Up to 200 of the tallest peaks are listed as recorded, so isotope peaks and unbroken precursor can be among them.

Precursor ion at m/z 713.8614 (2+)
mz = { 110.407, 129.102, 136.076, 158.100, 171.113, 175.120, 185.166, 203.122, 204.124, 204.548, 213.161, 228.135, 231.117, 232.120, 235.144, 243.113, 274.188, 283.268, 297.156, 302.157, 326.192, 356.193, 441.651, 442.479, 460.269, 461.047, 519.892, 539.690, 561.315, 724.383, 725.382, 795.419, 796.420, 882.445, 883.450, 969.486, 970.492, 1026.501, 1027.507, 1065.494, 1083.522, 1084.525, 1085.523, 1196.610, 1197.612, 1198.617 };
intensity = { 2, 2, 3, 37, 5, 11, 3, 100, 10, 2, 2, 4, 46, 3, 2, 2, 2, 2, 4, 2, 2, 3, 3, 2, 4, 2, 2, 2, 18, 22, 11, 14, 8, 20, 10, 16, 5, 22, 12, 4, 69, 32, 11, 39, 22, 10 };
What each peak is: 175.12 (y(1) +R), 274.19 (y(2) +V), 460.27 (y(3) +W), 561.32 (y(4) +T), 724.38 (y(5) +Y), 795.42 (y(6) +A), 882.45 (y(7) +S), 969.49 (y(8) +S), 1026.50 (y(9) +G), 1083.52 (y(10) +G), 1196.61 (y(11) +L), 231.12 (b(2) +MV), 326.19 (b(3)-H2O), 203.12 (a(2)), 171.11 (internal-LG), 185.17 (internal-VL-CO), 213.16 (internal-VL), 228.14 (internal-LGG), 136.08 (Imm-Y), 204.12 (a(2) isotope), 232.12 (b(2) isotope), 725.38 (y(5) isotope), 796.42 (y(6) isotope), 883.45 (y(7) isotope), 970.49 (y(8) isotope), 1027.51 (y(9) isotope), 1084.53 (y(10) isotope), 1085.52 (y(10) 2nd isotope), 1197.61 (y(11) isotope), 1198.62 (y(11) 2nd isotope)
Call: MVLGGSSAYTWVR
Est. probability: 99%
Alternatives: none found
Mods: none
Mass error: +0.5 ppm
Bond coverage: 11 of 12
Source protein: GDP-fucose transporter 1 (SLC35C1, Q96A29)
Taxon: Homo sapiens
Precursor neutral mass: 1425.708 Da
Residues whose order the peaks leave open: M1-V2

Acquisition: The sample analysed here came from Homo sapiens. The data were collected using HCD fragmentation.